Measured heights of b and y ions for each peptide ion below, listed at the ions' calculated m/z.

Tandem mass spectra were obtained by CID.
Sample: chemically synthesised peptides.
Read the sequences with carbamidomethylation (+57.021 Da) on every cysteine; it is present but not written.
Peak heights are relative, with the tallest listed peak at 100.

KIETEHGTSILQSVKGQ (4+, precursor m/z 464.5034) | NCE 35
(548.785, 100%) (b10++), (446.574, 54%) (b12+++), (518.293, 45%) (y5+), (605.327, 43%) (b11++), (431.261, 16%) (y4+), (669.357, 15%) (b12++)
(323.680, 14%) (y6++), (570.312, 12%) (b16+++), (475.584, 12%) (b13+++), (646.352, 11%) (y6+), (371.229, 6%) (b3+), (332.193, 5%) (y3+)
(259.650, 5%) (y5++), (492.243, 4%) (b9++), (448.727, 4%) (b8++), (242.186, 4%) (b2+), (380.222, 4%) (y7++), (576.304, 3%) (y16+++)
(508.607, 2%) (b14+++), (712.873, 2%) (b13++), (538.609, 2%) (y15+++), (369.693, 2%) (b6++), (147.076, 1%) (y1+), (762.407, 1%) (b14++)
(551.305, 1%) (b15+++), (601.319, 1%) (b5+), (398.203, 1%) (b7++), (204.098, 1%) (y2+), (216.134, 1%) (y4++), (366.193, 1%) (b10+++)
(495.595, 1%) (y14+++), (530.803, 1%) (y10++), (328.498, 1%) (b9+++), (418.898, 1%) (y12+++), (559.314, 1%) (y11++), (301.163, 1%) (b5++)
(627.844, 1%) (y12++), (472.277, 1%) (b4+), (795.400, 1%) (b7+), (186.118, 1%) (b3++), (692.365, 1%) (y13++), (299.487, 1%) (b8+++)
(759.436, 1%) (y7+), (738.378, 1%) (b6+), (807.410, 1%) (y15++), (1096.563, 1%) (b10+), (826.454, 1%) (b15++), (896.447, 1%) (b8+)
(983.479, 1%) (b9+), (1209.647, 1%) (b11+), (1117.621, 1%) (y11+), (863.952, 1%) (y16++)

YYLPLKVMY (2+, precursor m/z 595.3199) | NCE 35
(750.422, 100%) (y6+), (327.134, 60%) (b2+), (327.188, 60%) (y5++), (863.506, 42%) (y7+), (440.218, 39%) (b3+), (1008.559, 26%) (b8+)
(877.518, 9%) (b7+), (432.257, 9%) (y7++), (182.081, 6%) (y1+), (504.783, 5%) (b8++), (313.122, 5%) (y2+), (540.285, 2%) (y4+)
(650.355, 2%) (b5+), (778.450, 2%) (b6+), (375.715, 2%) (y6++), (412.190, 1%) (y3+), (653.369, 1%) (y5+), (1026.569, 1%) (y8+)
(537.271, 1%) (b4+), (513.788, 1%) (y8++)

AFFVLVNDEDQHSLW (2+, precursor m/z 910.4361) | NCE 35
(808.391, 100%) (b14++), (1143.470, 82%) (y9+), (751.849, 63%) (b13++), (785.358, 59%) (y6+), (677.402, 55%) (b6+), (1242.539, 41%) (y10+)
(578.334, 38%) (b5+), (1615.775, 27%) (b14+), (1355.623, 24%) (y11+), (1029.427, 21%) (y8+), (465.250, 19%) (b4+), (708.333, 17%) (b12++)
(366.181, 14%) (b3+), (678.315, 14%) (y11++), (791.445, 13%) (b7+), (1035.515, 13%) (b9+), (1502.691, 10%) (b13+), (801.383, 9%) (y13++)
(1278.600, 9%) (b11+), (1150.542, 8%) (b10+), (1415.659, 8%) (b12+), (542.272, 7%) (y4+), (670.331, 5%) (y5+), (1454.691, 4%) (y12+)
(727.849, 3%) (y12++), (318.181, 3%) (y2+), (405.213, 1%) (y3+), (1601.759, 1%) (y13+), (914.400, 1%) (y7+), (621.773, 1%) (y10++)
(874.918, 1%) (y14++), (515.217, 1%) (y8++), (572.239, 1%) (y9++)

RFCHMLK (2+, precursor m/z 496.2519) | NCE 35
(845.391, 100%) (b6+), (366.657, 90%) (b5++), (464.207, 60%) (b3+), (732.307, 60%) (b5+), (601.266, 54%) (b4+), (423.199, 52%) (b6++)
(835.395, 19%) (y6+), (301.137, 19%) (b4++), (391.237, 17%) (y3+), (260.197, 14%) (y2+), (147.113, 8%) (y1+), (688.327, 6%) (y5+)
(418.201, 6%) (y6++), (528.296, 4%) (y4+), (304.177, 4%) (b2+)

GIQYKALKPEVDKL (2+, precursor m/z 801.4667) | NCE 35
(735.919, 100%) (b13++), (700.388, 70%) (y6+), (774.451, 67%) (b7+), (671.872, 53%) (b12++), (1012.604, 47%) (y9+), (1342.737, 40%) (b12+)
(902.546, 32%) (b8+), (1227.710, 32%) (b11+), (772.956, 30%) (y13++), (828.483, 30%) (y7+), (661.367, 23%) (b6+), (652.385, 21%) (y11++)
(941.567, 18%) (y8+), (1140.699, 17%) (y10+), (299.171, 14%) (b3+), (1128.641, 14%) (b10+), (462.235, 12%) (b4+), (375.224, 10%) (y3+)
(260.197, 10%) (y2+), (1303.762, 9%) (y11+), (716.414, 8%) (y12++), (474.292, 8%) (y4+), (614.358, 5%) (b11++), (590.330, 5%) (b5+)
(999.599, 3%) (b9+), (500.303, 3%) (b9++), (471.287, 2%) (y8++), (603.335, 2%) (y5+), (506.806, 1%) (y9++), (564.824, 1%) (b10++)
(1431.821, 1%) (y12+)

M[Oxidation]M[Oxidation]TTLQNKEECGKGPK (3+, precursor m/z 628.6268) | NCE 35
(795.401, 100%) (y14++), (744.877, 37%) (y13++), (573.782, 20%) (y10++), (694.354, 16%) (y12++), (868.919, 13%) (y15++), (869.384, 13%) (b15++)
(295.078, 12%) (b2+), (904.419, 11%) (y8+), (775.377, 10%) (y7+), (646.334, 8%) (y6+), (301.187, 7%) (y3+), (516.761, 5%) (y9++)
(637.812, 5%) (y11++), (610.258, 4%) (b5+), (792.347, 3%) (b13++), (619.773, 3%) (b10++), (486.303, 3%) (y5+), (852.359, 3%) (b7+)
(738.316, 3%) (b6+), (555.252, 2%) (b9++), (396.126, 2%) (b3+), (497.173, 2%) (b4+), (323.671, 2%) (y6++), (388.192, 2%) (y7++)
(452.713, 2%) (y8++), (244.166, 1%) (y2+), (1032.514, 1%) (y9+), (728.299, 1%) (b12++), (1146.557, 1%) (y10+), (820.857, 1%) (b14++)
(429.282, 1%) (y4+), (1109.497, 1%) (b9+), (699.789, 1%) (b11++), (215.145, 1%) (y4++), (980.454, 1%) (b8+), (490.731, 1%) (b8++)
(1238.539, 1%) (b10+), (1398.570, 1%) (b11+), (1274.616, 1%) (y11+), (1387.700, 1%) (y12+), (1455.591, 1%) (b12+)